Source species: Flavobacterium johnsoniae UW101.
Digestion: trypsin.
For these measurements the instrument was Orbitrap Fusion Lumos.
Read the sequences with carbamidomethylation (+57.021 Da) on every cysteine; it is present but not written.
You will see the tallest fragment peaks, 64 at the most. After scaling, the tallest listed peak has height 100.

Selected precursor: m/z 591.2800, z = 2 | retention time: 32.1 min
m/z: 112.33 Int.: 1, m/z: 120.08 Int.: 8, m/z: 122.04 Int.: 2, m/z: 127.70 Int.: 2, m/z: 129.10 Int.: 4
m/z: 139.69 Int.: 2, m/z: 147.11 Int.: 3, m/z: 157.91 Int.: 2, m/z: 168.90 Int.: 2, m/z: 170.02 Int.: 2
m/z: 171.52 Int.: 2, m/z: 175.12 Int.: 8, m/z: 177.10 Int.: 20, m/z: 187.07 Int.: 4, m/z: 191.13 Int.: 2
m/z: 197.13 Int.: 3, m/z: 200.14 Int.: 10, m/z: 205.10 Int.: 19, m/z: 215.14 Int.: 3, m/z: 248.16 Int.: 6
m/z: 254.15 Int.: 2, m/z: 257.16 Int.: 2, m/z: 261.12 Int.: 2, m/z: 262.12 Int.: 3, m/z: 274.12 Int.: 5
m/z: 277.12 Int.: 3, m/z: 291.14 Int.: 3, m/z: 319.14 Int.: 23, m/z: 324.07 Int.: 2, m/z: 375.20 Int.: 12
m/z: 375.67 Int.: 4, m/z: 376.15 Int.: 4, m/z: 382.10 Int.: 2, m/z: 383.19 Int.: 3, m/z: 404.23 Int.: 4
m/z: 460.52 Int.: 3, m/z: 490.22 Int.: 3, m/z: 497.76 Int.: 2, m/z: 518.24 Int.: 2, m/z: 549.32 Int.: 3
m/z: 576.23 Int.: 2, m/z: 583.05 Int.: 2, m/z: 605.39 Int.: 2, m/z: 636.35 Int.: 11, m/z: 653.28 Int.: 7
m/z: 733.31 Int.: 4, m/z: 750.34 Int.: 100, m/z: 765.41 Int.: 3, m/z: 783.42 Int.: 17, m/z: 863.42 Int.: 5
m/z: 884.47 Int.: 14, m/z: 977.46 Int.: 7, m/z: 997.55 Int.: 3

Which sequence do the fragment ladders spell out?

Precursor record: m/z 591.2800 | charge 2+ | neutral mass 1180.545 Da.

y ladder, read from the C-terminal end, beginning with water plus a proton (19.018):
y1 175.12: +156.10 = R
y3 375.20: +200.08 = possibly A + E
y4 490.22: +115.02 = D
y5 653.28: +163.06 = Y
y6 750.34: +97.06 = P
y7 863.42: +113.08 = L/I
y8 977.46: +114.04 = N
Taking the last y ion from MH+ leaves 204.09 = possibly F + G

The b series goes from the N-terminus, and its starting value is a proton (1.007):
b2 205.10: +204.09 = possibly F + G
b3 319.14: +114.04 = N

Combined: {204.09}NLPYD{200.08}R. These steps give only the mass of each gap. L = Leu or Ile.

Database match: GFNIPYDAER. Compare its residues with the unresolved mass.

204.09 = GF (calculated 204.090)
200.08 = AE (calculated 200.080)
Total: 1180.551 Da calculated, 1180.545 Da from the precursor.

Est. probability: 99%
Explained peaks:
120.08	immonium F
175.12	y1
177.10	a2
187.07	internal DA
205.10	b2
261.12	internal PY
262.12	internal FN
291.14	a3
319.14	b3
375.20	y3
375.67	y6++
376.15	internal PYD
490.22	y4
576.23	internal PYDAE
653.28	y5
733.31	y6-NH3
750.34	y6
863.42	y7
977.46	y8